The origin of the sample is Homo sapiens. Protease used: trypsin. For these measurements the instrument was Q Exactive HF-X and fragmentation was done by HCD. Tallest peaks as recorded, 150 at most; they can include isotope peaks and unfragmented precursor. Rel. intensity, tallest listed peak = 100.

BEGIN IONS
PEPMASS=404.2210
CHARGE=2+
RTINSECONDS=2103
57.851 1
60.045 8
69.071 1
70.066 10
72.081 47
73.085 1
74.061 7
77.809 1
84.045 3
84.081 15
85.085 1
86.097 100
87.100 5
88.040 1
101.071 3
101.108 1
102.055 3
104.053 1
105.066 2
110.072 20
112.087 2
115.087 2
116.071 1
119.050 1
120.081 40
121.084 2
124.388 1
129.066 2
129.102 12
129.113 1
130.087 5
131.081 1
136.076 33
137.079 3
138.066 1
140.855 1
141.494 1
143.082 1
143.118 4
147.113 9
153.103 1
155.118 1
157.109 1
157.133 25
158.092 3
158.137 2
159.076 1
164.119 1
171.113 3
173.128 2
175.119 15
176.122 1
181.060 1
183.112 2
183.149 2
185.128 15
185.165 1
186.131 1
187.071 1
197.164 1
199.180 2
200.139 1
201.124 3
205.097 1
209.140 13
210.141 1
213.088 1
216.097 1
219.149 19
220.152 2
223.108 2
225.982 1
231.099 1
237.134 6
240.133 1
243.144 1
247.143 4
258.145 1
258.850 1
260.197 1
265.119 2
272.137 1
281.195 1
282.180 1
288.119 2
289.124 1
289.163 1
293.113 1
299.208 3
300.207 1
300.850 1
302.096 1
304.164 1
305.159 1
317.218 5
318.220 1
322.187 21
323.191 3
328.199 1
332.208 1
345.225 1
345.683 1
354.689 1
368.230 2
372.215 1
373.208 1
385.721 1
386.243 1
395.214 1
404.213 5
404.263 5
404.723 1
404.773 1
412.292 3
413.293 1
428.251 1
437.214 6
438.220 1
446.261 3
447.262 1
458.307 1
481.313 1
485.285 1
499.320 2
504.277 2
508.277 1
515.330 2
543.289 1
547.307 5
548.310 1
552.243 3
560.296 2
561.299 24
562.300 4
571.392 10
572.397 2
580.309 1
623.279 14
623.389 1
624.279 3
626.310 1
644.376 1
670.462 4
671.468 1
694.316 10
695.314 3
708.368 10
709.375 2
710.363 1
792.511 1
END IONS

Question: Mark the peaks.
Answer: 60.045 [imm S]; 72.081 [imm V]; 73.085 [imm V M+1]; 84.045 [imm E-H2O]; 86.097 [imm L/I]; 87.100 [imm L/I M+1]; 102.055 [imm E]; 112.087 [imm R-NH3]; 120.081 [imm F]; 121.084 [imm F M+1]; 129.113 [imm R]; 157.109 [y1-H2O]; 158.092 [y1-NH3]; 173.128 [int. SL-CO]; 175.119 [y1]; 176.122 [y1 M+1]; 183.112 [int. SL-H2O]; 201.124 [int. SL]; 205.097 [int. FG]; 219.149 [a2]; 220.152 [a2 M+1]; 240.133 [int. GSL-H2O]; 247.143 [b2]; 258.145 [int. GSL]; 304.164 [b3]; 345.683 [y6-H2O++]; 354.689 [y6++]; 395.214 [p-H2O++]; 504.277 [b5]; 543.289 [y5-H2O]; 561.299 [y5]; 562.300 [y5 M+1]; 708.368 [y6]; 709.375 [y6 M+1]

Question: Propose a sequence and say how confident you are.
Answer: VFGSLER
Confidence in the match: probable
Not ruled out: n/a
Likely co-fragmented peptide: KAVISYTEGLK (3+, m/z 403.57): 147.113 [y1]; 200.139 [b2]; 260.197 [y2]; 299.208 [b3]; 317.218 [y3]; 412.292 [b4]; 446.261 [y4]; 499.320 [b5]; 547.307 [y5]